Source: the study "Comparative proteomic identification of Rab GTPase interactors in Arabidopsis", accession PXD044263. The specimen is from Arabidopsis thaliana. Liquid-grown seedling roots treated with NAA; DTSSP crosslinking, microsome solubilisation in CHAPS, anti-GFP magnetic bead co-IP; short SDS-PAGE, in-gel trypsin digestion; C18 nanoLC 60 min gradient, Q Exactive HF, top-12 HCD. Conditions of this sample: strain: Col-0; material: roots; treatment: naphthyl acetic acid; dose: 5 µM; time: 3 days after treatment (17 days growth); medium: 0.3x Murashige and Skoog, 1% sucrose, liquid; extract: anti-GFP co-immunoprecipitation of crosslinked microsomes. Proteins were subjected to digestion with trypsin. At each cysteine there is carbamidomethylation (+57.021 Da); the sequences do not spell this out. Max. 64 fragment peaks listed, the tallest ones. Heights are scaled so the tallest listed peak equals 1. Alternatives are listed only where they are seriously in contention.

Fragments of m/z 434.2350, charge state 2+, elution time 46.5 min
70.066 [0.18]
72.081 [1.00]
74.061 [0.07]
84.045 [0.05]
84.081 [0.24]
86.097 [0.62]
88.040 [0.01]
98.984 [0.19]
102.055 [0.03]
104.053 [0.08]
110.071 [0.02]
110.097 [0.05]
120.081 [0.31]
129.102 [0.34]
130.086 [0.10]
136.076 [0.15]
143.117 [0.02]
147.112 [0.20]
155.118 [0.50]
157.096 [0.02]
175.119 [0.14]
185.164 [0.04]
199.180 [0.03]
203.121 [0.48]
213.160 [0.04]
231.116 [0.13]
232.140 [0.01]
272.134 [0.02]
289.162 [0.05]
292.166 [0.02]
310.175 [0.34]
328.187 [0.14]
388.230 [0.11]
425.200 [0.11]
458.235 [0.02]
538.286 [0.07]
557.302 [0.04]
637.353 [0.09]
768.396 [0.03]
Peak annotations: y1 +K = 147.112 | y2 +Y = 310.175 | y3 +D = 425.200 | y4 +L = 538.286 | y5 +V = 637.353 | y6 +M = 768.396 | b2 +VM = 231.116 | y1-H2O = 129.102 | y1-NH3 = 130.086 | y2-H2O = 292.166 | a2 = 203.121 | int(VL-CO) = 185.164 | int(VL) = 213.160 | int(VLD) = 328.187 | V immonium = 72.081 | K-NH3 immonium = 84.081 | L/I immonium = 86.097 | D immonium = 88.040 | M immonium = 104.053 | Y immonium = 136.076
Best match: VMVLDYK
Probability correct: 99%
Lower-ranked matches: none
Modified residues: none; Explained intensity: 70%; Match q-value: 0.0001; Protein's organism: Arabidopsis thaliana; Measured neutral mass: 866.455 Da